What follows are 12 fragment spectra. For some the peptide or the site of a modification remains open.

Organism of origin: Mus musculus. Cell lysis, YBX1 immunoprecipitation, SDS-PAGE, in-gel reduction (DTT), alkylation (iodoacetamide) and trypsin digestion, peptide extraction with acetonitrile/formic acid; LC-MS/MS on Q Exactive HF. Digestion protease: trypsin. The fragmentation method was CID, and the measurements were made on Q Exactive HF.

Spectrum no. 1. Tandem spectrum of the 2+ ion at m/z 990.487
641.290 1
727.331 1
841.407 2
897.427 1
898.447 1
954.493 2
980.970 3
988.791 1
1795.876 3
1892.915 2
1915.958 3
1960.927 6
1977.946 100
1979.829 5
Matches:
1. SPPSGSQSLLEGIM(+15.99)TASSSK | fairly confident, 90%
Molecular formula: C81H138N22O33S
Species: Mus musculus
Order taken from the database: P3-Q7, S8-L9, G12-I13, M14-K20
Labelled peaks: 1795.876 -> y18 | 1892.915 -> y19 | 841.407 -> b9 | 954.493 -> b10 | 898.447 -> y18^2+ | 641.290 -> b7 | 897.427 -> y9 | 727.331 -> y7

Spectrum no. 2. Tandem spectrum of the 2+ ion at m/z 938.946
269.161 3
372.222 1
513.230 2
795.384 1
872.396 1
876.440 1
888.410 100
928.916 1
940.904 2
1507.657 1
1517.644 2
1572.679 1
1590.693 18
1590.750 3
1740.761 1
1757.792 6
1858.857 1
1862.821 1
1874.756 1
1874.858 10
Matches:
1. AESPETSAVESTQSTPQK | tentative, 60%
2. another sequence or form | tentative, 40%
Labelled peaks: 876.440 -> y8 | 872.396 -> b9 | 795.384 -> y15^2+ | 372.222 -> y3

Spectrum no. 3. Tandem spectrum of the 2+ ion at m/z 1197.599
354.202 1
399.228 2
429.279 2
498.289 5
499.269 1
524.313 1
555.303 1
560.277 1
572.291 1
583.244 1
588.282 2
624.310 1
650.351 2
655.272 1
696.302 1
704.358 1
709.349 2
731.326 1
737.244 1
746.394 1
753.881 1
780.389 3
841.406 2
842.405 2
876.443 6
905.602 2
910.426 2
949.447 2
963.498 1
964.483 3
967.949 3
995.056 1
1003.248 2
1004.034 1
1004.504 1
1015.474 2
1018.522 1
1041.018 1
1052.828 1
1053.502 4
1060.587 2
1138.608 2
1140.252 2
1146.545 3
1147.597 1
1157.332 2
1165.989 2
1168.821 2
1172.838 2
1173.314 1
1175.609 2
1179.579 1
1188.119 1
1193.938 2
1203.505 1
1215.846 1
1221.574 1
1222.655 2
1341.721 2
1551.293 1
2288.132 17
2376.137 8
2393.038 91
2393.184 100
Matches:
1. GDLLVNDNPDPAPLSPELQDFK | fairly confident, 90%
Molecular formula: C106H164N26O37
Species: Mus musculus
Order taken from the database: G1-L4, N6-N8, P9-D10, P11-A12, P13-S15, P16-E17, L18-K22
Labelled peaks: 876.443 -> y7 | 498.289 -> b5 | 1053.502 -> b10 | 399.228 -> b4 | 1341.721 -> y12 | 709.349 -> b7-H2O | 650.351 -> y5 | 841.406 -> b8 | 1221.574 -> b12

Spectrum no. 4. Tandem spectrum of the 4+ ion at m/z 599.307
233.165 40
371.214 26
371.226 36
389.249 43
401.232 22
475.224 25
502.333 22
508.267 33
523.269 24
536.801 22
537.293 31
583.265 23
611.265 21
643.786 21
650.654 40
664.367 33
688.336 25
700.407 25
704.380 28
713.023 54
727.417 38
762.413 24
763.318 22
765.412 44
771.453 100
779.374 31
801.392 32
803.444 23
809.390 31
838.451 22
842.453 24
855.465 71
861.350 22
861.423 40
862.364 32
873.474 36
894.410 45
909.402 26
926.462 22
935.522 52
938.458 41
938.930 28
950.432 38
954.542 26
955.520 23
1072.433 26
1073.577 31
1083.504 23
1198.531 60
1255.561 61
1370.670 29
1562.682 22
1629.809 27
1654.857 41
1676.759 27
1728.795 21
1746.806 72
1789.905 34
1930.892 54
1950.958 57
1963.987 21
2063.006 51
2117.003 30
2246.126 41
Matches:
1. FIALC(+57.02)HENHSLHGITFEQIK | fairly confident, 90%
Molecular formula: C108H164N30O30S
Species: Mus musculus
Order taken from the database: F1-A3, H6-E7, N8-L11, G13-I14, F16-K20
Labelled peaks: 935.522 -> y8 | 2063.006 -> y17 | 765.412 -> y6 | 233.165 -> a2 | 650.654 -> y16^3+ | 371.226 -> y3-NH3 | 1789.905 -> y15 | 664.367 -> y5 | 2117.003 -> b18-H2O | 1629.809 -> b14 | 688.336 -> y17^3+ | 762.413 -> y13^2+ | 536.801 -> y9^2+

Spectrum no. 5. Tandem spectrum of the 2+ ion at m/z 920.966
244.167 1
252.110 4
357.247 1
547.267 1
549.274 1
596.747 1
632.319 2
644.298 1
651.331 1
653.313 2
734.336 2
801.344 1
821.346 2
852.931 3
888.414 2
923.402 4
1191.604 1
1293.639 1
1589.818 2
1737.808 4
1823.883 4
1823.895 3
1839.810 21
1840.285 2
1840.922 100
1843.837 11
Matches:
1. HNPTVTGQQEQTYLPK | fairly confident, 90%
Molecular formula: C80H125N23O27
Species: Mus musculus
Order taken from the database: H1-N2, P3-V5, G7-Y13, P15-K16
Labelled peaks: 1840.922 -> precursor | 252.110 -> b2 | 632.319 -> b6-H2O | 1589.818 -> y14 | 734.336 -> b13-NH3^2+ | 244.167 -> y2 | 549.274 -> b5 | 357.247 -> y3 | 1191.604 -> y10

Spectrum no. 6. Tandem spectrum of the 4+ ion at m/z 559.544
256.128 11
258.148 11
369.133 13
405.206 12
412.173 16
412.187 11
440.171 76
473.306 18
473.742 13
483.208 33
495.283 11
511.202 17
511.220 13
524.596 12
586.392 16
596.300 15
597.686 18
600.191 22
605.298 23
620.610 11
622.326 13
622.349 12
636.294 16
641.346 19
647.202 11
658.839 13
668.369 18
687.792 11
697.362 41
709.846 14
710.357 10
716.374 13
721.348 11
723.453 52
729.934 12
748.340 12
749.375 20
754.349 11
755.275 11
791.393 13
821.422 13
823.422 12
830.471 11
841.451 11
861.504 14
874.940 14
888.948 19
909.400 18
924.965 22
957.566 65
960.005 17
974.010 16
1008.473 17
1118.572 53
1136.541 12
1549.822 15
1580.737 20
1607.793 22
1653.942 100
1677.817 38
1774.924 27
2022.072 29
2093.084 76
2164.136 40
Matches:
1. AAAC(+57.02)AHPVLC(+57.02)VQPHHIGVAVK | fairly confident, 90%
Molecular formula: C98H159N31O25S2
Species: Mus musculus
Order taken from the database: C4-H6, P7-Q12, P13-H14, G17-K21
Labelled peaks: 1653.942 -> y15 | 2093.084 -> y19 | 440.171 -> int AC(+57.02)AH | 957.566 -> y9 | 723.453 -> y7 | 2164.136 -> y20 | 2022.072 -> y18 | 473.306 -> y5 | 586.392 -> y6 | 369.133 -> int C(+57.02)AH | 748.340 -> b14-NH3^2+

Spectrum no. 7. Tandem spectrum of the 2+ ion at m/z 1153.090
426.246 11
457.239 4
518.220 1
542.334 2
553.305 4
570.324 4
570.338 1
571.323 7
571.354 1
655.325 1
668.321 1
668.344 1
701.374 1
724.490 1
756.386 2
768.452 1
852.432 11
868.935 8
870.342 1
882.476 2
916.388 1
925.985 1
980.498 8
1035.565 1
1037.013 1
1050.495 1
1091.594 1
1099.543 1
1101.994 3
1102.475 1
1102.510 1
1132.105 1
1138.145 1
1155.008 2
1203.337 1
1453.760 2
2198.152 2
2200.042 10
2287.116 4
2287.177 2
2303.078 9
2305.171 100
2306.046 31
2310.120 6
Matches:
1. SLQQLPSQAC(+57.02)LVQPSGGQPPGR | fairly confident, 90%
Molecular formula: C97H161N31O32S
Species: Mus musculus
Order taken from the database: S1-Q4, P6-Q8, A9-V12, P14-S15, G16-Q18, P19-R22
Labelled peaks: 2305.171 -> precursor | 426.246 -> y4 | 852.432 -> y9 | 980.498 -> y10 | 553.305 -> b5-NH3 | 457.239 -> b4 | 570.324 -> b5 | 882.476 -> b8 | 1453.760 -> b13 | 542.334 -> a5 | 668.321 -> y13-NH3^2+ | 668.344 -> y7

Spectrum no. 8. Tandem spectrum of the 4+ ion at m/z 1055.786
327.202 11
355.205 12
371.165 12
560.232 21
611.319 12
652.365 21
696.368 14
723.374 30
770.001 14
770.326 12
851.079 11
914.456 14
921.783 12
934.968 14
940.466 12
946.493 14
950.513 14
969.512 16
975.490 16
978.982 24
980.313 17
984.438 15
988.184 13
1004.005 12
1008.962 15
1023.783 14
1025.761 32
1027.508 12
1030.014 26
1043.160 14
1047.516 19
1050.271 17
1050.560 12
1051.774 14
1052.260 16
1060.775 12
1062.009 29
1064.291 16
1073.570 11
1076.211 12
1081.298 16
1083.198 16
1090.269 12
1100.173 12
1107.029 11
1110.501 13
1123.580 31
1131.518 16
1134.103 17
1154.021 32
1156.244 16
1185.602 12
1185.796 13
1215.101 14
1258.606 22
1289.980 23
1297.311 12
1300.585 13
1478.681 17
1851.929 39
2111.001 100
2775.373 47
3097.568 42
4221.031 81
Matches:
1. SAPVPVTTQQNPPGAPPNVVWQTPLAWQNPSGWQNQTAR | tentative, 60%
2. another sequence or form | tentative, 40%
Labelled peaks: 2775.373 -> y24 | 3097.568 -> y28 | 1123.580 -> b11 | 1258.606 -> y11 | 652.365 -> b7 | 1047.516 -> y9 | 355.205 -> b4

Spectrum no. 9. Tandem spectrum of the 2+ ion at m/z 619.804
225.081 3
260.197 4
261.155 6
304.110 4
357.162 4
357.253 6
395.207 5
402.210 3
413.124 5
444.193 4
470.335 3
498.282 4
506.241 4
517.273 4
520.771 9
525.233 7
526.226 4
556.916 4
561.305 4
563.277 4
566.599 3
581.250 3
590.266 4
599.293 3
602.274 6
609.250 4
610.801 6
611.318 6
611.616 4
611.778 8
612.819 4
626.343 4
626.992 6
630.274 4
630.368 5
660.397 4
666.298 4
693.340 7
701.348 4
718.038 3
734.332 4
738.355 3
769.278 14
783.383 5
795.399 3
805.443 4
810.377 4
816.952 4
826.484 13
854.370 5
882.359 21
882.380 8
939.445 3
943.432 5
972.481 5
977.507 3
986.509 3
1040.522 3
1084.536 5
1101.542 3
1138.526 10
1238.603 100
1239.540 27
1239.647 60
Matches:
1. HDC(+57.02)PVC(+57.02)LPLK | confident, 99%
Molecular formula: C53H87N15O15S2
Order taken from the database: P4-V5, L9-K10
Labelled peaks: 1238.603 -> precursor | 882.359 -> b7 | 769.278 -> b6 | 826.484 -> y7 | 610.801 -> precursor-H2O^2+ | 357.253 -> y3 | 854.370 -> a7 | 1084.536 -> y9-NH3 | 413.124 -> b3 | 630.368 -> y5 | 609.250 -> b5 | 260.197 -> y2 | 470.335 -> y4 | 1101.542 -> y9 | 986.509 -> y8 | 581.250 -> a5

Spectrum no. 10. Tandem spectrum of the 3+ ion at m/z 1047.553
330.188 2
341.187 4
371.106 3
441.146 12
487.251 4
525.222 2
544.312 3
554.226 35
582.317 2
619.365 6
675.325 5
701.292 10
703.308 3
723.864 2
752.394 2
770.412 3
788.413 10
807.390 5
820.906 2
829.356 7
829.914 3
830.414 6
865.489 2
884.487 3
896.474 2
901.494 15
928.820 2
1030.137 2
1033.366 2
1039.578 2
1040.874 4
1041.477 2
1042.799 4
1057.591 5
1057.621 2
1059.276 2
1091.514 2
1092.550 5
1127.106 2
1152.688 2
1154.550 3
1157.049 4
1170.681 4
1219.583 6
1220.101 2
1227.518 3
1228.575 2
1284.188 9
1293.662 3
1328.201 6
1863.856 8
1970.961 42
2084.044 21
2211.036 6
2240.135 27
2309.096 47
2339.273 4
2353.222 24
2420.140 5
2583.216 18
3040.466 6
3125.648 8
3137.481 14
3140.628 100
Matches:
1. GTSLQSTILGVIPNTPDPASDTQDLPPLHR | fairly confident, 90%
Molecular formula: C136H222N38O47
Species: Mus musculus
Order taken from the database: G1-Q5, G10-V11, P13-T15, P16-D17, P18-L25, P26-R30
Labelled peaks: 3140.628 -> precursor | 1970.961 -> y18 | 2240.135 -> y21 | 2353.222 -> y22 | 2084.044 -> y19 | 901.494 -> b9 | 788.413 -> b8 | 1284.188 -> y24^2+ | 619.365 -> y5 | 1057.591 -> b11 | 675.325 -> b7 | 487.251 -> b5 | 1170.681 -> b12 | 341.187 -> b4-H2O | 770.412 -> b8-H2O | 884.487 -> b9-NH3 | 829.914 -> y15^2+ | 723.864 -> y13^2+ | 820.906 -> y15-H2O^2+ | 1039.578 -> b11-H2O

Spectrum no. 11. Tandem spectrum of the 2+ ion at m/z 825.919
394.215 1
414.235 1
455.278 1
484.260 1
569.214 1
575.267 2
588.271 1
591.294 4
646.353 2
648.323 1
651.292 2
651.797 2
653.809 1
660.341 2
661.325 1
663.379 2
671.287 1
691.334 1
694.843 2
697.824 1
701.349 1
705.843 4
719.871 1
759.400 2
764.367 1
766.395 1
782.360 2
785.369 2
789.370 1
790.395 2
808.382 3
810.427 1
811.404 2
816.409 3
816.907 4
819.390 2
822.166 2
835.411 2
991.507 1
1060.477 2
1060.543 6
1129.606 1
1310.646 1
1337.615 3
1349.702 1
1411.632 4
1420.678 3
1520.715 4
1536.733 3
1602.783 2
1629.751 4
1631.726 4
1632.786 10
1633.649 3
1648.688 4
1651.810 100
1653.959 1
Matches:
1. YKGNQPFGVGLEDAR | fairly confident, 90%
Molecular formula: C73H111N21O23
Species: Mus musculus
Order taken from the database: Y1-Q5, P6-F7, G10-R15
Labelled peaks: 1060.543 -> y10 | 816.907 -> precursor-H2O^2+ | 591.294 -> b5 | 816.409 -> y8 | 835.411 -> b7 | 660.341 -> y6 | 759.400 -> y7 | 991.507 -> b9

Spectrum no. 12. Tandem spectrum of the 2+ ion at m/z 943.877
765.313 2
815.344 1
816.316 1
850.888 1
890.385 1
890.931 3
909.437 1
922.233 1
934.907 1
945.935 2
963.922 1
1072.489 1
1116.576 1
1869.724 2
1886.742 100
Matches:
1. SGDEEFRGEDDLC(+57.02)DSR | tentative, 60%
2. another sequence or form | tentative, 40%
Labelled peaks: 1886.742 -> precursor | 765.313 -> y6